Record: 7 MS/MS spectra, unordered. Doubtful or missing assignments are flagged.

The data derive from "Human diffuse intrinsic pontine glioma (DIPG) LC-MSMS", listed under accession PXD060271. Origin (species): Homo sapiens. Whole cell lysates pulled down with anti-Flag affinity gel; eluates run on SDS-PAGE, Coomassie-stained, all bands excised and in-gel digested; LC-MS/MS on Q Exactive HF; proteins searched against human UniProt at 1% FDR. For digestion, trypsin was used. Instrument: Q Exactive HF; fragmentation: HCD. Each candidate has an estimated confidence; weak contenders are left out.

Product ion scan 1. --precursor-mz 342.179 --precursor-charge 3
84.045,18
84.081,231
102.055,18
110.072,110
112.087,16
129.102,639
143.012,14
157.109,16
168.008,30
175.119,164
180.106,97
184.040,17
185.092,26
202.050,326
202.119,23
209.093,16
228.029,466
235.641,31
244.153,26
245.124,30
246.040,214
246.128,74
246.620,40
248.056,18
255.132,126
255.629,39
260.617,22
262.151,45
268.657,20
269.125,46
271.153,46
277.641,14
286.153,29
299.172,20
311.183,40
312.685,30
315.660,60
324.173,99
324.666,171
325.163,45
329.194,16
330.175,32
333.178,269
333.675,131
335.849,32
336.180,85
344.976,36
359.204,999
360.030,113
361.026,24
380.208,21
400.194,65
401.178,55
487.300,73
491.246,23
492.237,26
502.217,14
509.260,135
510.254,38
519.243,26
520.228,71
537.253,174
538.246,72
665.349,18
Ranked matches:
1. ERNHKPSR via the M+1 peak, 65%
2. ERN(+0.98)HKPSR, 25%
Taxon: Homo sapiens
Marked peaks for the leading candidate:
84.045,18 "E-H2O immonium"
84.081,231 "K-NH3 immonium"
102.055,18 "a1"
110.072,110 "H immonium"
112.087,16 "R-NH3 immonium"
129.102,639 "?"
143.012,14 "?"
157.109,16 "y1-H2O"
168.008,30 "?"
175.119,164 "y1"
180.106,97 "y3 2+"
184.040,17 "?"
185.092,26 "internal-PS"
202.050,326 "?"
202.119,23 "?"
209.093,16 "?"
228.029,466 "?"
235.641,31 "y4-NH3 2+"
244.153,26 "y4 2+"
245.124,30 "y2-NH3"
246.040,214 "?"
246.128,74 "?"
246.620,40 "?"
248.056,18 "?"
255.132,126 "?"
255.629,39 "?"
260.617,22 "b4-NH3 2+"
262.151,45 "y2"
268.657,20 "?"
269.125,46 "?"
271.153,46 "internal-RN"
277.641,14 "?"
286.153,29 "b2"
299.172,20 "?"
311.183,40 "?"
312.685,30 "y5 2+"
315.660,60 "?"
324.173,99 "b5-H2O 2+"
324.666,171 "b5-NH3 2+"
325.163,45 "?"
329.194,16 "?"
330.175,32 "?"
333.178,269 "b5 2+"
333.675,131 "?"
335.849,32 "p-H2O 3+"
336.180,85 "p-NH3 3+"
344.976,36 "?"
359.204,999 "y3"
360.030,113 "?"
361.026,24 "?"
380.208,21 "internal-NHK"
400.194,65 "b3"
401.178,55 "?"
487.300,73 "y4"
491.246,23 "?"
492.237,26 "?"
502.217,14 "?"
509.260,135 "a4"
510.254,38 "?"
519.243,26 "b4-H2O"
520.228,71 "b4-NH3"
537.253,174 "b4"
538.246,72 "?"
665.349,18 "b5"

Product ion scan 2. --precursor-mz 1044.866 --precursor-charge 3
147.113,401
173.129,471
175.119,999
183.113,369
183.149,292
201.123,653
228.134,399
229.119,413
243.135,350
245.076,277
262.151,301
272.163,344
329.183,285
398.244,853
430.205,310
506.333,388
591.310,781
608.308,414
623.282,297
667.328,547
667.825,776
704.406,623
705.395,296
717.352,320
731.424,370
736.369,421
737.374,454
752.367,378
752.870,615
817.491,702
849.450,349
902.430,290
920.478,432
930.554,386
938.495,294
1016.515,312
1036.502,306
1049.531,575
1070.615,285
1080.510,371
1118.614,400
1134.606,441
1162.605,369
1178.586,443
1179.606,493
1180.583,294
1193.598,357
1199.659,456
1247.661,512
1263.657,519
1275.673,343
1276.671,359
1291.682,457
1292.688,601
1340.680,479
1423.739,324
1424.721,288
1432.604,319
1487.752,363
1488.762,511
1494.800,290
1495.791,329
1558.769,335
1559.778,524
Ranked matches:
1. SIAEM(+15.99)GAYVSLLEYNNIEGMILLSELSR via the M+1 peak, 50%
2. SIAEMGAYVSLLEYNNIEGM(+15.99)ILLSELSR via the M+1 peak, 35%
3. another sequence or form, 15%
Taxon: Homo sapiens
Marked peaks for the leading candidate:
147.113,401 "?"
173.129,471 "a2"
175.119,999 "y1"
183.113,369 "b2-H2O"
183.149,292 "?"
201.123,653 "b2"
228.134,399 "?"
229.119,413 "?"
243.135,350 "?"
245.076,277 "?"
262.151,301 "y2"
272.163,344 "b3"
329.183,285 "?"
398.244,853 "?"
430.205,310 "?"
506.333,388 "?"
591.310,781 "y5"
608.308,414 "?"
623.282,297 "?"
667.328,547 "?"
667.825,776 "?"
704.406,623 "y6"
705.395,296 "?"
717.352,320 "?"
731.424,370 "?"
736.369,421 "?"
737.374,454 "?"
752.367,378 "?"
752.870,615 "?"
817.491,702 "y7"
849.450,349 "?"
902.430,290 "?"
920.478,432 "?"
930.554,386 "y8"
938.495,294 "?"
1016.515,312 "?"
1036.502,306 "?"
1049.531,575 "?"
1070.615,285 "?"
1080.510,371 "?"
1118.614,400 "y10"
1134.606,441 "?"
1162.605,369 "?"
1178.586,443 "?"
1179.606,493 "?"
1180.583,294 "?"
1193.598,357 "?"
1199.659,456 "?"
1247.661,512 "y11"
1263.657,519 "?"
1275.673,343 "?"
1276.671,359 "?"
1291.682,457 "?"
1292.688,601 "y23 2+"
1340.680,479 "?"
1423.739,324 "?"
1424.721,288 "?"
1432.604,319 "?"
1487.752,363 "?"
1488.762,511 "?"
1494.800,290 "?"
1495.791,329 "?"
1558.769,335 "?"
1559.778,524 "?"

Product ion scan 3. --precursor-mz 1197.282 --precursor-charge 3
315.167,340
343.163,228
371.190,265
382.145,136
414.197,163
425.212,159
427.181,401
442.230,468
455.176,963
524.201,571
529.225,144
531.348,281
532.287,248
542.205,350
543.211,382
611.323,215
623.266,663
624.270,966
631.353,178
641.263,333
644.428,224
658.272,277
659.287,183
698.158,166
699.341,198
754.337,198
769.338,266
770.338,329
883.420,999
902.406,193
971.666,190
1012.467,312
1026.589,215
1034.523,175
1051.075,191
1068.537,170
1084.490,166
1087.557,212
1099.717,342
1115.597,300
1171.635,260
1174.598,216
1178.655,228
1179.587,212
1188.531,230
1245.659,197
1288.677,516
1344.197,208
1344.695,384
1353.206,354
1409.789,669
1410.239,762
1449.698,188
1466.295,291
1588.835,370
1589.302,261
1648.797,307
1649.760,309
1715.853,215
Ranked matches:
1. IDNADELLESFLEGFHDESTQVQLTLLTAIVK via the M+1 peak, 70%
2. IDNADELLESFLEGFHDESTQ(+0.98)VQLTLLTAIVK, 10%
3. another sequence or form, 20%
Taxon: Homo sapiens
Marked peaks for the leading candidate:
315.167,340 "a3"
343.163,228 "b3"
371.190,265 "?"
382.145,136 "?"
414.197,163 "b4"
425.212,159 "?"
427.181,401 "?"
442.230,468 "?"
455.176,963 "?"
524.201,571 "?"
529.225,144 "b5"
531.348,281 "y5"
532.287,248 "?"
542.205,350 "?"
543.211,382 "?"
611.323,215 "?"
623.266,663 "?"
624.270,966 "?"
631.353,178 "?"
641.263,333 "?"
644.428,224 "y6"
658.272,277 "b6"
659.287,183 "?"
698.158,166 "?"
699.341,198 "?"
754.337,198 "b7-NH3"
769.338,266 "?"
770.338,329 "?"
883.420,999 "?"
902.406,193 "?"
971.666,190 "y9"
1012.467,312 "?"
1026.589,215 "?"
1034.523,175 "?"
1051.075,191 "?"
1068.537,170 "?"
1084.490,166 "?"
1087.557,212 "?"
1099.717,342 "y10"
1115.597,300 "?"
1171.635,260 "y21 2+"
1174.598,216 "?"
1178.655,228 "?"
1179.587,212 "?"
1188.531,230 "?"
1245.659,197 "?"
1288.677,516 "y23 2+"
1344.197,208 "y24-H2O 2+"
1344.695,384 "y24-NH3 2+"
1353.206,354 "y24 2+"
1409.789,669 "?"
1410.239,762 "?"
1449.698,188 "?"
1466.295,291 "y26 2+"
1588.835,370 "?"
1589.302,261 "?"
1648.797,307 "?"
1649.760,309 "?"
1715.853,215 "?"

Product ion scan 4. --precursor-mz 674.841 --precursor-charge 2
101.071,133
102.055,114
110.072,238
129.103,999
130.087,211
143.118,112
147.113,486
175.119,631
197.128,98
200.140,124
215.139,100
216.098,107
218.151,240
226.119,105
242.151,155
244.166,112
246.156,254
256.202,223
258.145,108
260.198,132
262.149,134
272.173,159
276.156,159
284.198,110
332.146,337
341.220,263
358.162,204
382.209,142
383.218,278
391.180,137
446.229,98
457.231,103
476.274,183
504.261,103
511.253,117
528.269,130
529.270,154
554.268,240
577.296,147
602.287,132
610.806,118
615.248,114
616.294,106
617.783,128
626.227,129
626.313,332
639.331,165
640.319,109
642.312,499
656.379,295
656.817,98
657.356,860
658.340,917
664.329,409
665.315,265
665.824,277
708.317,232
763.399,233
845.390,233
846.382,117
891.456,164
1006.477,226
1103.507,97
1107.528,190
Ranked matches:
1. AGLTDQVSH(+57.02)HAR, 70%
2. another sequence or form, 30%
Marked peaks:
101.071,133 "a2"
102.055,114 "?"
110.072,238 "H immonium"
129.103,999 "?"
130.087,211 "?"
143.118,112 "?"
147.113,486 "?"
175.119,631 "y1"
197.128,98 "?"
200.140,124 "?"
215.139,100 "?"
216.098,107 "?"
218.151,240 "?"
226.119,105 "?"
242.151,155 "b3"
244.166,112 "?"
246.156,254 "y2"
256.202,223 "?"
258.145,108 "?"
260.198,132 "?"
262.149,134 "?"
272.173,159 "?"
276.156,159 "?"
284.198,110 "?"
332.146,337 "?"
341.220,263 "?"
358.162,204 "?"
382.209,142 "?"
383.218,278 "y3"
391.180,137 "?"
446.229,98 "y7 2+"
457.231,103 "?"
476.274,183 "?"
504.261,103 "?"
511.253,117 "?"
528.269,130 "?"
529.270,154 "?"
554.268,240 "y9 2+"
577.296,147 "y4"
602.287,132 "y10-NH3 2+"
610.806,118 "y10 2+"
615.248,114 "?"
616.294,106 "?"
617.783,128 "?"
626.227,129 "?"
626.313,332 "?"
639.331,165 "y11 2+"
640.319,109 "?"
642.312,499 "?"
656.379,295 "?"
656.817,98 "?"
657.356,860 "?"
658.340,917 "?"
664.329,409 "y5"
665.315,265 "?"
665.824,277 "p-H2O 2+"
708.317,232 "?"
763.399,233 "y6"
845.390,233 "?"
846.382,117 "?"
891.456,164 "y7"
1006.477,226 "y8"
1103.507,97 "b10"
1107.528,190 "y9"

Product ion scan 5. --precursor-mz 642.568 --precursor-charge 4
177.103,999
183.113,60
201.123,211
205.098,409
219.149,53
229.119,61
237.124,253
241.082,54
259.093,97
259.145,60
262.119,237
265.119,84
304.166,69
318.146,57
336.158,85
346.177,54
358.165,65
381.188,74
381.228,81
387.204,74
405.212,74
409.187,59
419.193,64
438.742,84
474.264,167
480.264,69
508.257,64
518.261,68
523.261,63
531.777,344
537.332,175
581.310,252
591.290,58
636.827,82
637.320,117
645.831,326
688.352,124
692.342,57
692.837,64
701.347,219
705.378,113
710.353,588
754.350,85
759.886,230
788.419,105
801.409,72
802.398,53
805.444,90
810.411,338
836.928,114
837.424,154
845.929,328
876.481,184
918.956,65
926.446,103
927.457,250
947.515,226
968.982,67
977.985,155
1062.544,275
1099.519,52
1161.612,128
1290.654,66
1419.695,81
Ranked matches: not identified

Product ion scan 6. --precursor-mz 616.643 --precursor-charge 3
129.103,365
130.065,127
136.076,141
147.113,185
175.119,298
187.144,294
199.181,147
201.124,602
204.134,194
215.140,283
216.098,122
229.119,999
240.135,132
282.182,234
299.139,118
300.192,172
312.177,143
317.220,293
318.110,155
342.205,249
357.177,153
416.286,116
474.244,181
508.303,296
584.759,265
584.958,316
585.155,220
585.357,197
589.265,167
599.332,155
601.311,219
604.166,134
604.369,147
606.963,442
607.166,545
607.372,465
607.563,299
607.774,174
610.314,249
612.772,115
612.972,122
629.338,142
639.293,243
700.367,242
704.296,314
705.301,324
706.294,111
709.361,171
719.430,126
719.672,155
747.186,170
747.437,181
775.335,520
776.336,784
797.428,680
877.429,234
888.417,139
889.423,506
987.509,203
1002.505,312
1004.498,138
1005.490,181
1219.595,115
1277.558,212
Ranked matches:
1. IW(+15.99)DPTPSHTPAGAATPGR, 40%
2. another sequence or form, 60%
Marked peaks:
129.103,365 "?"
130.065,127 "?"
136.076,141 "?"
147.113,185 "?"
175.119,298 "y1"
187.144,294 "?"
199.181,147 "?"
201.124,602 "?"
204.134,194 "?"
215.140,283 "?"
216.098,122 "?"
229.119,999 "?"
240.135,132 "?"
282.182,234 "?"
299.139,118 "?"
300.192,172 "?"
312.177,143 "?"
317.220,293 "?"
318.110,155 "?"
342.205,249 "?"
357.177,153 "?"
416.286,116 "?"
474.244,181 "?"
508.303,296 "?"
584.759,265 "?"
584.958,316 "?"
585.155,220 "?"
585.357,197 "?"
589.265,167 "?"
599.332,155 "?"
601.311,219 "y13-H2O 2+"
604.166,134 "?"
604.369,147 "?"
606.963,442 "?"
607.166,545 "?"
607.372,465 "?"
607.563,299 "?"
607.774,174 "?"
610.314,249 "y13 2+"
612.772,115 "?"
612.972,122 "?"
629.338,142 "y7"
639.293,243 "?"
700.367,242 "?"
704.296,314 "?"
705.301,324 "?"
706.294,111 "?"
709.361,171 "y15 2+"
719.430,126 "?"
719.672,155 "?"
747.186,170 "?"
747.437,181 "?"
775.335,520 "?"
776.336,784 "?"
797.428,680 "y9"
877.429,234 "?"
888.417,139 "?"
889.423,506 "?"
987.509,203 "?"
1002.505,312 "?"
1004.498,138 "?"
1005.490,181 "?"
1219.595,115 "?"
1277.558,212 "?"

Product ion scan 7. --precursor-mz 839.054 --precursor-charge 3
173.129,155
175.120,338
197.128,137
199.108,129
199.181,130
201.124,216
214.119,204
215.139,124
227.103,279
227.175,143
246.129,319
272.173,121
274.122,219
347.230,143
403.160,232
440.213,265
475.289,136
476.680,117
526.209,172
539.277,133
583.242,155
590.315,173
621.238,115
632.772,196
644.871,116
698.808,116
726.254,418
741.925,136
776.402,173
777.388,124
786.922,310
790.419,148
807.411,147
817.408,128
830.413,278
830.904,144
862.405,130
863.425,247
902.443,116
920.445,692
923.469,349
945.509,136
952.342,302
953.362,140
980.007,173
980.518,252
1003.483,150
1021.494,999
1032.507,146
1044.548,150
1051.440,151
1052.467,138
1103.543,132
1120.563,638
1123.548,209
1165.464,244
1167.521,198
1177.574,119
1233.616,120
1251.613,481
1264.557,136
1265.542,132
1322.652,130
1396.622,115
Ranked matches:
1. C(+71.04)VEYC(+57.02)PEVNVMVTGSWDQTVK, 75%
2. another sequence or form, 25%
Marked peaks:
173.129,155 "internal-VT-CO"
175.120,338 "?"
197.128,137 "?"
199.108,129 "internal-PE-CO"
199.181,130 "?"
201.124,216 "internal-VT"
214.119,204 "internal-VN"
215.139,124 "?"
227.103,279 "internal-PE"
227.175,143 "?"
246.129,319 "a2"
272.173,121 "?"
274.122,219 "b2"
347.230,143 "y3"
403.160,232 "b3"
440.213,265 "internal-PEVN"
475.289,136 "y4"
476.680,117 "?"
526.209,172 "?"
539.277,133 "?"
583.242,155 "?"
590.315,173 "y5"
621.238,115 "?"
632.772,196 "?"
644.871,116 "?"
698.808,116 "?"
726.254,418 "b5"
741.925,136 "?"
776.402,173 "y6"
777.388,124 "?"
786.922,310 "?"
790.419,148 "?"
807.411,147 "?"
817.408,128 "?"
830.413,278 "?"
830.904,144 "?"
862.405,130 "?"
863.425,247 "y7"
902.443,116 "y8-H2O"
920.445,692 "y8"
923.469,349 "?"
945.509,136 "?"
952.342,302 "b7"
953.362,140 "?"
980.007,173 "?"
980.518,252 "?"
1003.483,150 "y9-H2O"
1021.494,999 "y9"
1032.507,146 "?"
1044.548,150 "?"
1051.440,151 "b8"
1052.467,138 "?"
1103.543,132 "y10-NH3"
1120.563,638 "y10"
1123.548,209 "?"
1165.464,244 "b9"
1167.521,198 "?"
1177.574,119 "?"
1233.616,120 "y11-H2O"
1251.613,481 "y11"
1264.557,136 "b10"
1265.542,132 "?"
1322.652,130 "?"
1396.622,115 "?"